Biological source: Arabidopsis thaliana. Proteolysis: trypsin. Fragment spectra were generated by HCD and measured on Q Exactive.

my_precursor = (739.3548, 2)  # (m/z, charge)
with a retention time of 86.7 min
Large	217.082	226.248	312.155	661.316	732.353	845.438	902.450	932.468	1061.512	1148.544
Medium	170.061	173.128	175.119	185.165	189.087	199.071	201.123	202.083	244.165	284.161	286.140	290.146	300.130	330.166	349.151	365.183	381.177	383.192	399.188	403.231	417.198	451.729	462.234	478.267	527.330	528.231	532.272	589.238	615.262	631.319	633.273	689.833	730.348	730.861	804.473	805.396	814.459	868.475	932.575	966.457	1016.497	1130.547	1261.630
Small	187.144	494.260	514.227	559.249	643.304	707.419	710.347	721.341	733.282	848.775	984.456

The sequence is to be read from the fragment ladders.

The precursor, m/z 739.3548 with charge state 2+, has neutral mass 1476.695 Da.

y-ion ladder, read starting at the C-terminus, from H2O plus a proton (19.018):
y1 175.119: +156.101 = R
y2 290.146: +115.027 = D
y3 403.231: +113.085 = L/I
y4 532.272: +129.041 = E
y5 661.316: +129.044 = E
y6 732.353: +71.037 = A
y7 845.438: +113.085 = L/I
y8 932.468: +87.030 = S
y9 1061.512: +129.044 = E
y10 1148.544: +87.032 = S
y11 1261.630: +113.086 = L/I
The whole peptide (MH+) lies 216.07 above the last y ion, matching possibly D + T, or E + S (order not shown)

b ions in order from the N-terminus, measured from a proton (1.007):
b2 217.082: +216.075 = possibly D + T, or E + S (order not shown)
b3 330.166: +113.084 = L/I
b4 417.198: +87.032 = S
b6 633.273: +216.075 = possibly D + T, or E + S (order not shown)

Partial sequence: <216.075>LSESLAEELDR. L = Leu or Ile.

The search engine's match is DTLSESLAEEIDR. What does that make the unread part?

216.075: DT, 216.075 by calculation
Its calculated mass is 1476.694 Da, and the precursor gives 1476.695.

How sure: firm, 99%
Explained peaks:
LS-CO internal	173.128
y1	175.119
a2	189.087
b2-H2O	199.071
LS internal	201.123
b2	217.082
y2	290.146
b3-H2O	312.155
b3	330.166
b4-H2O	399.188
y3	403.231
b4	417.198
b5-H2O	528.231
y4	532.272
b6-H2O	615.262
y11 2+	631.319
b6	633.273
y5-H2O	643.304
y5	661.316
parent-H2O 2+	730.348
y6	732.353
y7	845.438
y8	932.468
y9	1061.512
y10	1148.544
y11	1261.630